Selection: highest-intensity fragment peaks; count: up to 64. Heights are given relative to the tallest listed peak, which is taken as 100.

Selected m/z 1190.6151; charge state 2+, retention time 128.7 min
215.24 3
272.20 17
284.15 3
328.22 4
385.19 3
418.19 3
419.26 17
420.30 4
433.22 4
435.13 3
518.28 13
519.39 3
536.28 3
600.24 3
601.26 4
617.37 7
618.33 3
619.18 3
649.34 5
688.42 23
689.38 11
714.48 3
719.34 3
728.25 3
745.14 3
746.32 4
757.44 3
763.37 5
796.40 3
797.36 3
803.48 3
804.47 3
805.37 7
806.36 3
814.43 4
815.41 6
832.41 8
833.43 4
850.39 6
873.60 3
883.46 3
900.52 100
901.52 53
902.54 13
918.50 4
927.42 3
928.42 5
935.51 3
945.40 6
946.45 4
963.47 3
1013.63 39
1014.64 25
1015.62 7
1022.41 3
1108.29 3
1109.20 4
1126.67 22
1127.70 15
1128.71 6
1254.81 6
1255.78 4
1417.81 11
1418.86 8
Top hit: LTMSTDNSIYQLLPDAVVFPR - 0.99
Mods: none
Elemental formula: C107H170N26O33S
Theoretical neutral mass: 2379.2144 Da
Cleavages seen: 16 of 20
Order not shown by the fragments: L1-T2, M3-S4, T5-D6, P20-R21
Peaks accounted for:
215.24 b2
272.20 y2
328.22 b3-H2O
419.26 y3
420.30 y3+i
433.22 b4
518.28 y4
519.39 y4+i
617.37 y5
618.33 y5+i
649.34 b6
688.42 y6
689.38 y6+i
746.32 b7-NH3
763.37 b7
803.48 y7
832.41 b8-H2O
850.39 b8
883.46 y8-NH3
900.52 y8
901.52 y8+i
935.51 a9
945.40 b9-H2O
963.47 b9
1013.63 y9
1014.64 y9+i
1126.67 y10
1127.70 y10+i
1254.81 y11
1255.78 y11+i
1417.81 y12
1418.86 y12+i

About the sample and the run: Proteins were digested with trypsin. Precursors were fragmented using HCD; instrument: Orbitrap Fusion. Fragment tolerance: 0.5 m/z.